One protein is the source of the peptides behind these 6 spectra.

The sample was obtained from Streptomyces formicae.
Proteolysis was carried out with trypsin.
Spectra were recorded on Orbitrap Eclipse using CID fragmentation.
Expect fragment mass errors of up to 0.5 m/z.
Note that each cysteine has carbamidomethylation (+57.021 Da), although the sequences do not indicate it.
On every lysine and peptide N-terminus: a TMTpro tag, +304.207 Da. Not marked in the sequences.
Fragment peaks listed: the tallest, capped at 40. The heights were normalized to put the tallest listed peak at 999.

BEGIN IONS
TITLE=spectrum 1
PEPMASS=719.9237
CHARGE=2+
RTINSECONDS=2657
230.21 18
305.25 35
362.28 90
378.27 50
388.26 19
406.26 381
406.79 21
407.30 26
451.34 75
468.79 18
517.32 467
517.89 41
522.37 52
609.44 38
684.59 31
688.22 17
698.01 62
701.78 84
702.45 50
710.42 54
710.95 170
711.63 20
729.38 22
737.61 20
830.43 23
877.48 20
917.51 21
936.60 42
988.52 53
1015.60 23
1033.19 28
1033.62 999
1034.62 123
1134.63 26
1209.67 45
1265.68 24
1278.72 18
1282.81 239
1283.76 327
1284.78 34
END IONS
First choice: TPPETSAK
How sure: very high
Not ruled out: none found
Marked peaks: 1033.62 = y7, 517.32 = y7 2+, 406.26 = b1, 710.95 = precursor-H2O 2+, 1034.62 = y7 iso1, 451.34 = y1, 710.42 = y4, 988.52 = b7, 522.37 = y2, 378.27 = a1, 936.60 = y6, 609.44 = y3, 1015.60 = y7-H2O, 830.43 = b5, 729.38 = b4, 917.51 = b6

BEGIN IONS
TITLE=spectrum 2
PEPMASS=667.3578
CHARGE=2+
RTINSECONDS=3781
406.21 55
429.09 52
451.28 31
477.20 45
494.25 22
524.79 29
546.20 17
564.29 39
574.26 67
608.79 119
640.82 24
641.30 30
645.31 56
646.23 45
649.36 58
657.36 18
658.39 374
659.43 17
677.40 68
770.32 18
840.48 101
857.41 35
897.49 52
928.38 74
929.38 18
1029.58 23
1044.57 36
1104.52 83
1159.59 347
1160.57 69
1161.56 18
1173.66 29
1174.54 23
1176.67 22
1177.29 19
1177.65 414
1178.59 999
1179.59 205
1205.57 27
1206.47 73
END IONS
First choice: TASIYGFDR
How sure: very high
Not ruled out: none found
Marked peaks: 658.39 = precursor-H2O 2+, 1159.59 = b8, 840.48 = b5, 928.38 = y8, 1160.57 = b8 iso1, 677.40 = b4, 649.36 = a4, 406.21 = b1, 897.49 = b6, 564.29 = b3, 1044.57 = b7, 857.41 = y7, 494.25 = y4, 929.38 = y8 iso1, 770.32 = y6

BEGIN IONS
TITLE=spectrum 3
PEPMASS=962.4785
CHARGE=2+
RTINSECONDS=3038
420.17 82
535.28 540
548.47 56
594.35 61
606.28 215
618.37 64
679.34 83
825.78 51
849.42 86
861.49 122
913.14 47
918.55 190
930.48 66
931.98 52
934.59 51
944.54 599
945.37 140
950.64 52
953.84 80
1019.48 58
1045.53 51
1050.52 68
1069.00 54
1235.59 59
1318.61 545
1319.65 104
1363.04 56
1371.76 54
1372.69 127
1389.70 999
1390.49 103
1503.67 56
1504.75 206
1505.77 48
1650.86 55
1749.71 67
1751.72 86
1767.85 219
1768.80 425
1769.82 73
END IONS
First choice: DDAPGNGNTNSGVFVR
How sure: very high
Not ruled out: none found
Marked peaks: 1389.70 = y14, 1318.61 = y13, 535.28 = b2, 606.28 = b3, 1504.75 = y15, 1372.69 = y14-NH3, 861.49 = y8-H2O, 1319.65 = y13 iso1, 420.17 = b1, 1050.52 = y10, 1749.71 = b15, 1503.67 = b13, 1650.86 = b14, 1371.76 = y14-H2O, 1045.53 = b8, 1505.77 = y15 iso1

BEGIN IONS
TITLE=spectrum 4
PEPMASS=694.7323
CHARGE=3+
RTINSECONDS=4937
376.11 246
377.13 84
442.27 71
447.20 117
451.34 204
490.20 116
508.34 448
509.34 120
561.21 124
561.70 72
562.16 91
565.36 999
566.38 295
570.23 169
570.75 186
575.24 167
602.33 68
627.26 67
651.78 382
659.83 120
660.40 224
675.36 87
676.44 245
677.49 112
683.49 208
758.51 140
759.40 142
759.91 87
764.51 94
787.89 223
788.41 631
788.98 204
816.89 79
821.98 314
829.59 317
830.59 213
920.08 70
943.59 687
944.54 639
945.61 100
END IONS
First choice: LNLLANPYDAQGGK
How sure: very high
Not ruled out: none found
Marked peaks: 565.36 = y3, 943.59 = b6, 788.41 = b12 2+, 508.34 = y2, 829.59 = b5, 566.38 = y3 iso1, 676.44 = y4-NH3, 830.59 = b5 iso1, 451.34 = y1, 570.23 = y8 2+, 759.40 = b11 2+, 758.51 = b4, 509.34 = y2 iso1, 659.83 = b9 2+, 677.49 = y4-NH3 iso1, 764.51 = y5, 675.36 = y4-H2O, 816.89 = b13 2+, 602.33 = b8 2+, 627.26 = y9 2+

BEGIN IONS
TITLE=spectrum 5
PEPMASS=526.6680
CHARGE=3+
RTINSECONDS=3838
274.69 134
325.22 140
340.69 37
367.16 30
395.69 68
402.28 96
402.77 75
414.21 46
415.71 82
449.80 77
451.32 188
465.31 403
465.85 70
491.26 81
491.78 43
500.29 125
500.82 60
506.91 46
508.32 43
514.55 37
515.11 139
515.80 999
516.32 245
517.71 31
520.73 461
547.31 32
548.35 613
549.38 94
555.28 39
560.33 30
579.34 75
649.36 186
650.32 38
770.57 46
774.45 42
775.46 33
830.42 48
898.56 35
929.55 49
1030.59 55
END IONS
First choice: VGLAGAGVTPK
How sure: very high
Not ruled out: none found
Marked peaks: 515.80 = b9 2+, 548.35 = y2, 520.73 = precursor-H2O 3+, 465.31 = b8 2+, 451.32 = y1, 649.36 = y3, 325.22 = y3 2+, 274.69 = y2 2+, 549.38 = y2 iso1, 415.71 = b7 2+, 1030.59 = b9, 929.55 = b8, 830.42 = b7, 506.91 = b9-H2O 2+, 555.28 = b10-H2O 2+, 650.32 = y3 iso1

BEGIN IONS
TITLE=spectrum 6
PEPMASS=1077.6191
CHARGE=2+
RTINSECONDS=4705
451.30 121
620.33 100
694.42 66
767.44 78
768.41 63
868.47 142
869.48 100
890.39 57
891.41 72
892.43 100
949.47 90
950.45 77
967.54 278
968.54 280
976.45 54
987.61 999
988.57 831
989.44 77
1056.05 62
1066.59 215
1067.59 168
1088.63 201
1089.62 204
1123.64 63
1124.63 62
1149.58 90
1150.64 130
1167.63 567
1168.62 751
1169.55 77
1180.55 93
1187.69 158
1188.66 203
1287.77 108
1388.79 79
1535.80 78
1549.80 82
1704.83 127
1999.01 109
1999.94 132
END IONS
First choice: SVEFTVVTPPVQDK
How sure: very high
Not ruled out: none found
Marked peaks: 987.61 = y6, 1167.63 = b8, 967.54 = b6, 1066.59 = b7, 1088.63 = y7, 1067.59 = b7 iso1, 1187.69 = y8, 868.47 = b5, 1150.64 = b8-NH3, 451.30 = y1, 620.33 = b3, 869.48 = b5 iso1, 949.47 = b6-H2O, 1149.58 = b8-H2O, 767.44 = b4, 694.42 = y3, 890.39 = y5

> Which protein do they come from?
Glycosyl hydrolase (KY5_7052c, A0A291QJS6).

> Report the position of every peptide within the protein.
LNLLANPYDAQGGK (105-118), SVEFTVVTPPVQDK (332-345), TPPETSAK (346-353), DDAPGNGNTNSGVFVR (590-605), TASIYGFDR (642-650), VGLAGAGVTPK (651-661).

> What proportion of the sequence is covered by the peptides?
The protein has 737 residues and they cover 72 of them (10%).